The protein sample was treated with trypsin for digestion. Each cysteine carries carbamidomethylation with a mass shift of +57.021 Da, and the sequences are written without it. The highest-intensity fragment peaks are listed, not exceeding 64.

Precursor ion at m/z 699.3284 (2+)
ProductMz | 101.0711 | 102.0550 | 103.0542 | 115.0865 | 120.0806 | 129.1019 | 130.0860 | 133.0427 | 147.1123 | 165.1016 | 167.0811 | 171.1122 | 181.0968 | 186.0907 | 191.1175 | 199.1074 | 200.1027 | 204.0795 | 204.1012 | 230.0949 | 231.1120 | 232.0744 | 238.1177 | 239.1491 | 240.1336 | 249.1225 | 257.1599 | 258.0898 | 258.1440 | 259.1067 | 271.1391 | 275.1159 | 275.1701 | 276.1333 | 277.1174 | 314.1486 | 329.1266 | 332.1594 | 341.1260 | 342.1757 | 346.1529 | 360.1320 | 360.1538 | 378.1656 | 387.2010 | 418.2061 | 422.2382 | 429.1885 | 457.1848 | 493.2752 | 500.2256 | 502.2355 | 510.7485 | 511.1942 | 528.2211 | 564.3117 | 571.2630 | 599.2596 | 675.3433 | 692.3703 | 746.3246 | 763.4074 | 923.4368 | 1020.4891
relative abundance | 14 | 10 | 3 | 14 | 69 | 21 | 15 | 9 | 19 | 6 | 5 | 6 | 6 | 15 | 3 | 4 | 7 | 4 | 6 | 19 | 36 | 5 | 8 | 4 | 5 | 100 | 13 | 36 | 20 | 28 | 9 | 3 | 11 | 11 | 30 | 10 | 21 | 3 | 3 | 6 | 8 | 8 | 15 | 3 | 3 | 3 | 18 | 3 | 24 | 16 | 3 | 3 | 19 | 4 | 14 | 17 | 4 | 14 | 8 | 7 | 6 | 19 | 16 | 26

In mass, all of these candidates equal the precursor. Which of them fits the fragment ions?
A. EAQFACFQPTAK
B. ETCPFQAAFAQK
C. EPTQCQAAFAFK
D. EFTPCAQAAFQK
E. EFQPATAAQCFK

D (EFTPCAQAAFQK).

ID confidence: 99%
Peaks accounted for: 101.0711 (imm(Q)), 102.0550 (a1), 120.0806 (imm(F)), 129.1019 (y1-H2O), 130.0860 (y1-NH3), 133.0427 (imm(C(cam))), 147.1123 (y1), 171.1122 (internal TP-CO), 181.0968 (internal TP-H2O), 199.1074 (internal TP), 200.1027 (internal AQ), 204.0795 (internal CA-CO), 230.0949 (internal PC-CO), 232.0744 (internal CA), 249.1225 (a2), 257.1599 (y2-H2O), 258.0898 (internal PC), 258.1440 (y2-NH3), 259.1067 (b2-H2O), 271.1391 (internal AQA), 275.1701 (y2), 276.1333 (internal FQ), 277.1174 (b2), 329.1266 (internal PCA), 342.1757 (internal AQAA), 360.1320 (internal CAQ), 360.1538 (b3-H2O), 378.1656 (b3), 418.2061 (internal QAAF), 422.2382 (y3), 457.1848 (internal PCAQ), 493.2752 (y4), 502.2355 (y9-NH3++), 510.7485 (y9++), 528.2211 (internal PCAQA), 564.3117 (y5), 599.2596 (internal PCAQAA), 675.3433 (y6-NH3), 692.3703 (y6), 763.4074 (y7), 923.4368 (y8), 1020.4891 (y9)